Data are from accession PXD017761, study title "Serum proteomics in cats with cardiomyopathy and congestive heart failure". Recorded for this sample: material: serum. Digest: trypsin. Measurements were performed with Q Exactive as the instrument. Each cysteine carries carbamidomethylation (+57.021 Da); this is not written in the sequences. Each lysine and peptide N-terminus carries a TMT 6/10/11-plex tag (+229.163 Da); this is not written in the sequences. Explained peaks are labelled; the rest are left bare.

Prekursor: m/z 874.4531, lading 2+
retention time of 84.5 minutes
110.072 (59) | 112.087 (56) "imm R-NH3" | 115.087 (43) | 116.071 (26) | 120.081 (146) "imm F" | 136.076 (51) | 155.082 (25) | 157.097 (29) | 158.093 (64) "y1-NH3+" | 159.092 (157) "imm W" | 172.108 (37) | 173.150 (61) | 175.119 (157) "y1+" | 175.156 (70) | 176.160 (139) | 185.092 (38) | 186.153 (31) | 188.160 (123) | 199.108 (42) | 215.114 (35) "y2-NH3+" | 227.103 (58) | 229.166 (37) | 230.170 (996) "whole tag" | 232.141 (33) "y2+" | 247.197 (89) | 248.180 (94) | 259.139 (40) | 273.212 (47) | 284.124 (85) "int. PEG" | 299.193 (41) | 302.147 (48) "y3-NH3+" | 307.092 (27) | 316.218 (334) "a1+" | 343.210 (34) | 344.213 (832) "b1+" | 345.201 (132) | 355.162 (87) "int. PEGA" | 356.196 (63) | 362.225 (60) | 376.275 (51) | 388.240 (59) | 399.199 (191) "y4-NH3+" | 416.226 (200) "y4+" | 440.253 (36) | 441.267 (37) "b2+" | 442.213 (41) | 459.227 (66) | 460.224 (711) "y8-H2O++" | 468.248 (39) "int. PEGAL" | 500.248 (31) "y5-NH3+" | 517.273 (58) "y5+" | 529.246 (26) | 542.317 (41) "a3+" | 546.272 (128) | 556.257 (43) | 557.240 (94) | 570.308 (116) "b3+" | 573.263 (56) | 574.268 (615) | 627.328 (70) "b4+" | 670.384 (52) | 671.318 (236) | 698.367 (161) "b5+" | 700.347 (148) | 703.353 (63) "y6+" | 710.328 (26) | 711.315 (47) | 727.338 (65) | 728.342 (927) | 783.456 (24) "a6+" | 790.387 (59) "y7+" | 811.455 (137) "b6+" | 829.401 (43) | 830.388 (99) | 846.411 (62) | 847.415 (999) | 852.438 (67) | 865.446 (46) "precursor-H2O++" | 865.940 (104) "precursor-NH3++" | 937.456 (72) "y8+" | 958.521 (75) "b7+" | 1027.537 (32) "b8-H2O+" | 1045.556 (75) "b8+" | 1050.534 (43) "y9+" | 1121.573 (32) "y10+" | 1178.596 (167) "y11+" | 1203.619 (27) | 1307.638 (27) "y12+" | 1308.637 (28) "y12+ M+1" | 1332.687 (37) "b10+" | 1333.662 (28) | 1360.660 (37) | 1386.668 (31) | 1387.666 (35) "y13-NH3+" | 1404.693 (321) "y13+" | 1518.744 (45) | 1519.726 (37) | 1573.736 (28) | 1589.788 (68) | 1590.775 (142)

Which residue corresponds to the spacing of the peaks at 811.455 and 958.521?
Spacing 147.066 -> phenylalanine (F), residue mass 147.068.

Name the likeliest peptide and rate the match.
NPEGALFSWTPSGR
Confidence: 99%
Could also be: none in contention

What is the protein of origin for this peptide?
IgA constant region (A0A291NGS7), residues 183 to 196; it is shared, with other genes numbering 10.

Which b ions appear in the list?
b1, b2, b3, b4, b5, b6, b7, b8 and b10.

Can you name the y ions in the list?
y1, y2, y4, y5, y6, y7, y8, y9, y10, y11, y12 and y13.